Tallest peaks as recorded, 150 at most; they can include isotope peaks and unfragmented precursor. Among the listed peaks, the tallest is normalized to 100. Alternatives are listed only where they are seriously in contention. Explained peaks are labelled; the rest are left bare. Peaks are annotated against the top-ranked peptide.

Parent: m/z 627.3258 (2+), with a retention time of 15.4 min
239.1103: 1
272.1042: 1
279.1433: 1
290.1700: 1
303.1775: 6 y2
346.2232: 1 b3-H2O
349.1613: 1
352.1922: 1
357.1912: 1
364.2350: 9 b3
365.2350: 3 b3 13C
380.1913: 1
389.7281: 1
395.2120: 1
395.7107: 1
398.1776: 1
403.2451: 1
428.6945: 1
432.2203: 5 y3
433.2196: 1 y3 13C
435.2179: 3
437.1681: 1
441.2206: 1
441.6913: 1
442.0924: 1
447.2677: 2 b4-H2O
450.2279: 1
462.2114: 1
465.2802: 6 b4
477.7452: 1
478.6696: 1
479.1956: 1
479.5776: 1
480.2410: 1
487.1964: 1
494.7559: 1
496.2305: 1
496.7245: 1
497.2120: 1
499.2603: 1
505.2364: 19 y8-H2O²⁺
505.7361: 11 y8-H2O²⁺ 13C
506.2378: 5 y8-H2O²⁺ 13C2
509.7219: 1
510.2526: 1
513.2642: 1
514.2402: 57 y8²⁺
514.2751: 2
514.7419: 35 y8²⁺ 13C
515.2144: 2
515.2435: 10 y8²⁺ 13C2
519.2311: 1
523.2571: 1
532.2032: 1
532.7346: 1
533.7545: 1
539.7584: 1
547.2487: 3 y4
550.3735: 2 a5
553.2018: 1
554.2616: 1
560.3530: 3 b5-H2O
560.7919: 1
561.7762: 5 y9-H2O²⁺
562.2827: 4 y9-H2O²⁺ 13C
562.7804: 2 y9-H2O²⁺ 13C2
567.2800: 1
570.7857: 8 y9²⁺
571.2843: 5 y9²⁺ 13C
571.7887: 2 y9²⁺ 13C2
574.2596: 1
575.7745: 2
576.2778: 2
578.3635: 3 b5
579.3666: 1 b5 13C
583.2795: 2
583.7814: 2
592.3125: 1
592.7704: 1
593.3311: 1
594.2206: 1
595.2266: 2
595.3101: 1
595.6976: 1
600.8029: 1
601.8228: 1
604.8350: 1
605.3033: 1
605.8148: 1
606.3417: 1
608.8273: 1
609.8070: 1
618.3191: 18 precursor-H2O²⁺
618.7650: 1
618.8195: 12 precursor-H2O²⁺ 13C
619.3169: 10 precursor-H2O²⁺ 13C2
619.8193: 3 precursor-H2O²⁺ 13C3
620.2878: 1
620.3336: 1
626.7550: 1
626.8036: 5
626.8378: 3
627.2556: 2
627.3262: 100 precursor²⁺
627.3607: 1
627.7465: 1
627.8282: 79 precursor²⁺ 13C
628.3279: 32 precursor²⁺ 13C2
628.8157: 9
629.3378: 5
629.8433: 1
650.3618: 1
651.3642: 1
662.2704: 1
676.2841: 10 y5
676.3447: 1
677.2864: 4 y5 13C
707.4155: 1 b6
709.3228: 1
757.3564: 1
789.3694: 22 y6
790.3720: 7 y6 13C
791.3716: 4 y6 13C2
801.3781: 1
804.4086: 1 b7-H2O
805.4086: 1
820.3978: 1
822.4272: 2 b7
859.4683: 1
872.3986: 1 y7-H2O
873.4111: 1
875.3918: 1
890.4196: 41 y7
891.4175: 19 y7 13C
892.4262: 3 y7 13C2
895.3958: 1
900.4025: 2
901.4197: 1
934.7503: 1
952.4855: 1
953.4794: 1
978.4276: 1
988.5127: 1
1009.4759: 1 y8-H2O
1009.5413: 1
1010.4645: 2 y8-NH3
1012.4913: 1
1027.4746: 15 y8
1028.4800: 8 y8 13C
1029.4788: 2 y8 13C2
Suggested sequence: IIHTLEDEQR, 99%
Mods: none
Formula: C53H88N16O19
Theoretical neutral mass: 1252.6412 Da
Cleavages seen: 8 of 9
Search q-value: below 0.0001
Observed mass: 1252.637 Da
Residues whose order the peaks leave open: Q9-R10

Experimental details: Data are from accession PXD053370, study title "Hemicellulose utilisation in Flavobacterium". The sample is from Flavobacterium sp. F52. Experimental condition: material: whole cells; medium: minimal A medium with glucose. enzyme=trypsin. MS used: Orbitrap Fusion.